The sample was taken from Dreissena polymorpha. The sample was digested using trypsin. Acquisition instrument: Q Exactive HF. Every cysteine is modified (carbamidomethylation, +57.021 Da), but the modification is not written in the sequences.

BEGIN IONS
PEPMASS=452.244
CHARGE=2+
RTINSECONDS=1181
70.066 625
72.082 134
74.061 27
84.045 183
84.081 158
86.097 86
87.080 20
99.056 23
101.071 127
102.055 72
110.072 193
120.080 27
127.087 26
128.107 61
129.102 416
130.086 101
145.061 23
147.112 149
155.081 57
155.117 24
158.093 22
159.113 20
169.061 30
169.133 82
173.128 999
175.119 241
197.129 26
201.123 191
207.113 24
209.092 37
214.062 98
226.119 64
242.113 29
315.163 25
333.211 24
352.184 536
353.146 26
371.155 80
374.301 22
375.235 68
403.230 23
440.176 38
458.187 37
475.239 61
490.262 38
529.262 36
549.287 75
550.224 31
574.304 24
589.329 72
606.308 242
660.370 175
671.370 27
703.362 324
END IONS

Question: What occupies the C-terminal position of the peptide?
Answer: Residue: lysine (K).

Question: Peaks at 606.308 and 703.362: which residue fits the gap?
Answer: The gap comes to 97.054. The residue that fits is proline (P), residue mass 97.053.

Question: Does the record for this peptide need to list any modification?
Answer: No.

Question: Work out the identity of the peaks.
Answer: 147.112 = y(1) +K | 333.211 = y(3) +SV | 549.287 = y(5) +SE | 606.308 = y(6) +G | 703.362 = y(7) +P | 352.184 = y(7)++ | 201.123 = b(2) +TV | 129.102 = y(1)-H2O | 130.086 = y(1)-NH3 | 74.061 = a(1) | 173.128 = a(2) | 127.087 = internal-PG-CO | 145.061 = internal-GS | 155.081 = internal-PG | 169.133 = internal-VP-CO | 197.129 = internal-VP | 242.113 = internal-PGS | 371.155 = internal-PGSE | 458.187 = internal-PGSES | 70.066 = imm(P) | 72.082 = imm(V) | 84.045 = imm(E-H2O) | 84.081 = imm(K-NH3) | 102.055 = imm(E)

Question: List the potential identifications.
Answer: TVPGSESVK 0.98

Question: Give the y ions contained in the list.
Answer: y1, y3, y5, y6 and y7.